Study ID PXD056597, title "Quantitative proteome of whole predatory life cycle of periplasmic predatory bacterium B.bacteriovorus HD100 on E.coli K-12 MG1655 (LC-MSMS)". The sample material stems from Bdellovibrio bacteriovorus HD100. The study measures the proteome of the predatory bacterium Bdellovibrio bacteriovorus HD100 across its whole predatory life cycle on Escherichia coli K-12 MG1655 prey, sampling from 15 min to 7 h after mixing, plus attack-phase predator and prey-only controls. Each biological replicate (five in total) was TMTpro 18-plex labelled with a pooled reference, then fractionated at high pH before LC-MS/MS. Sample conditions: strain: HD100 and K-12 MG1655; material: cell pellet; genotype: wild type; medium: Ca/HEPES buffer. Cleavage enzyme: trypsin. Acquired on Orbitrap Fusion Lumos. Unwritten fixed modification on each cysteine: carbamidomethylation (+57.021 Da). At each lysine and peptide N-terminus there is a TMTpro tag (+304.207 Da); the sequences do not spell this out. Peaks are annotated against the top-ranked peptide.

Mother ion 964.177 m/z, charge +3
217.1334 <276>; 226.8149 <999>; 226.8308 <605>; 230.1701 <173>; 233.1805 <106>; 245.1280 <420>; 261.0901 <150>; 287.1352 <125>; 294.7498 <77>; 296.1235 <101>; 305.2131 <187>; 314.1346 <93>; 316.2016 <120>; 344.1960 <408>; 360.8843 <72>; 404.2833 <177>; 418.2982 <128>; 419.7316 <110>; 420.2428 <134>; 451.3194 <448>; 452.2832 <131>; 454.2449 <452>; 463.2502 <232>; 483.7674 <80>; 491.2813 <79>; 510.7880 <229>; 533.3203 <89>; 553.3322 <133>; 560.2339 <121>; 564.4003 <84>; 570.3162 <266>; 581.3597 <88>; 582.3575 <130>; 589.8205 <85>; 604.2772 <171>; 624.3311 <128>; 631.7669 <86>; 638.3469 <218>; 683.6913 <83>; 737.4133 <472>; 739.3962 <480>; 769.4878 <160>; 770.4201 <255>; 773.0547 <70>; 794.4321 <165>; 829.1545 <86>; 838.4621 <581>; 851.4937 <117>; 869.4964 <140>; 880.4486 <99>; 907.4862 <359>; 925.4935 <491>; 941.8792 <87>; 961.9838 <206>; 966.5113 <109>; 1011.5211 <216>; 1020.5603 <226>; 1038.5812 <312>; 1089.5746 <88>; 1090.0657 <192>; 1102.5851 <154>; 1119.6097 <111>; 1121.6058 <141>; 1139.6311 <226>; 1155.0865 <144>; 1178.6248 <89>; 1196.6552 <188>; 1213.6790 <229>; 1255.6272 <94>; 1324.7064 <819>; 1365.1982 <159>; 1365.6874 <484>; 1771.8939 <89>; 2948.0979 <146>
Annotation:
- y1, 451.3194
- y2, 582.3575
- y4, 770.4201
- y5, 869.4964
- y13, 1771.8939
- b1, 404.2833
- b2, 533.3203
- b7, 1119.6097
- b13(2+), 880.4486
- b14(2+), 961.9838
- b15(2+), 1011.5211
- b17(2+), 1089.5746
- b18(2+), 1155.0865
- b7-NH3, 1102.5851
- whole tag, 305.2131
Top hit: VEGELMRPPGYPEYVVGMMK 0.90
Chemical formula: C118[13C]14H210N26[15N]4O35S3
Intensity explained: 16%
Bond coverage: 10 of 19
Protein match: CheW2 protein (cheW2, Q6MJF0)
Position in protein: 364-383
Protein's organism: Bdellovibrio bacteriovorus
Observed mass: 2889.509 Da